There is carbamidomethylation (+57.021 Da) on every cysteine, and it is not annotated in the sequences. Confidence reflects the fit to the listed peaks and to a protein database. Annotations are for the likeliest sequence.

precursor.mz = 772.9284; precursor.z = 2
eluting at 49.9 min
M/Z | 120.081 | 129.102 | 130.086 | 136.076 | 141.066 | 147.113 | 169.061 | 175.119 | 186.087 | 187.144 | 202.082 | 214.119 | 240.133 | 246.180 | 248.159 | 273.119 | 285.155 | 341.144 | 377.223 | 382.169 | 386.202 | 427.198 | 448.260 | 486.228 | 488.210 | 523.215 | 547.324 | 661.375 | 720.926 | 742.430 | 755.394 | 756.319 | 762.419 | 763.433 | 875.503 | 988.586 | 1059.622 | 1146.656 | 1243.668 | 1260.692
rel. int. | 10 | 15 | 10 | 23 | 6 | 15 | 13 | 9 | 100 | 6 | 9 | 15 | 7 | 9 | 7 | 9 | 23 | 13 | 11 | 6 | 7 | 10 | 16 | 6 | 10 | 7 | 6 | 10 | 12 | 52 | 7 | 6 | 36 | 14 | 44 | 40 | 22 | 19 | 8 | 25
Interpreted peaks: 129.102 -> y1-H2O, 130.086 -> y1-NH3, 147.113 -> y1, 169.061 -> b2-NH3, 186.087 -> b2, 202.082 -> internal NS, 214.119 -> internal NV, 246.180 -> y2, 273.119 -> internal NSA, 285.155 -> b3, 377.223 -> y3, 382.169 -> b4-NH3, 386.202 -> internal NSAL, 448.260 -> y4, 486.228 -> b5, 547.324 -> y5, 661.375 -> y6, 762.419 -> y7, 875.503 -> y8, 988.586 -> y9, 1059.622 -> y10, 1146.656 -> y11, 1243.668 -> y12-NH3, 1260.692 -> y12
Suggested sequence: ANVNSALLTNVAMVK
Confidence in the match: 0.99
Alternatives: n/a
Modifications: none; Calculated mass: 1543.8392 Da; Matched intensity: 70%; Bond coverage: 13 of 14; Source protein: ABC transporter domain-containing protein (PSYICH_LOCUS3900, A0A9P0CNL7); Taxon: Psylliodes chrysocephalus; Observed mass: 1543.842 Da; Stretches of unproven order: A1-N2

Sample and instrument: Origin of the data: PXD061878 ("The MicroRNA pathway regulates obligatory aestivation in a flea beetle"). The sample originates from Psylliodes chrysocephalus. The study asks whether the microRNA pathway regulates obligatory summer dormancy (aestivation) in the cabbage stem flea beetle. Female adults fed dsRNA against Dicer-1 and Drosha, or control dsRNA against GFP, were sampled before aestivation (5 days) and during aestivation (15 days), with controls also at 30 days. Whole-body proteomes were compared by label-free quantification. Conditions of this sample: material: whole body, adult females (pool of 4). Cleaved with trypsin. Fragmentation: HCD; instrument: Q Exactive.